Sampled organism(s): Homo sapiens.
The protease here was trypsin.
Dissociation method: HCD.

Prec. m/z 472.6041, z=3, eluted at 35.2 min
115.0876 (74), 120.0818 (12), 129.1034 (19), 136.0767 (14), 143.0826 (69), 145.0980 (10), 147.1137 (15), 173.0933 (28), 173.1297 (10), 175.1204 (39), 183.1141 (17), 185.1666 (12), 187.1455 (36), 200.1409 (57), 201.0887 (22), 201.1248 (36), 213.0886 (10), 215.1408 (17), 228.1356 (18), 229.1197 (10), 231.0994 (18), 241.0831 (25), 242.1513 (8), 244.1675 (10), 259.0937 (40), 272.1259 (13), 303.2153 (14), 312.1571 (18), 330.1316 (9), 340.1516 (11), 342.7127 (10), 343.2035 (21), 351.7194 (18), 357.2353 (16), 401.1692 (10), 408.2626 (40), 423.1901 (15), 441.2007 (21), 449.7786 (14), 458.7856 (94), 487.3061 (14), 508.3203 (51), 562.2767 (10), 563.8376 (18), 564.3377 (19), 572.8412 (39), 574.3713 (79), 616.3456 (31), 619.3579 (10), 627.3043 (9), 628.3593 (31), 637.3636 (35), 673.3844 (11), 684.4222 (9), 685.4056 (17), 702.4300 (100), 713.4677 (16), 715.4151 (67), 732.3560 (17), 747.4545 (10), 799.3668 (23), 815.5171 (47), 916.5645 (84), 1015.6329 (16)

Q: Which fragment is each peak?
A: 175.1204 y1+ +R, 303.2153 y2+ +K, 574.3713 y5+ +TGI, 702.4300 y6+ +Q, 351.7194 y6++, 815.5171 y7+ +L, 408.2626 y7++, 916.5645 y8+ +T, 458.7856 y8++, 1015.6329 y9+ +V, 508.3203 y9++, 572.8412 y10++ +E, 637.3636 y11++ +E, 143.0826 b2+ +AA, 272.1259 b3+ +E, 401.1692 b4+ +E, 200.1409 y3-NH3++, 684.4222 y6-H2O+, 685.4056 y6-NH3+, 342.7127 y6-H2O++, 343.2035 y6-NH3++, 449.7786 y8-H2O++, 563.8376 y10-H2O++, 628.3593 y11-H2O++, 115.0876 a2+, 173.0933 internal AE-CO, 173.1297 internal VT-CO, 183.1141 internal VT-H2O, 187.1455 internal TL-CO, 201.0887 internal AE, 201.1248 internal VT, 215.1408 internal TL, 229.1197 internal EV, 231.0994 internal EE-CO, 241.0831 internal EE-H2O, 242.1513 internal LQ, 259.0937 internal EE, 330.1316 internal AEE, 564.3377 y10-H2O++ isotope

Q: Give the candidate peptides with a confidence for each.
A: AAEEVTLQTGIKR, 99%

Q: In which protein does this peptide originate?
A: Methionine synthase (MTR, Q99707), residues 128 to 140.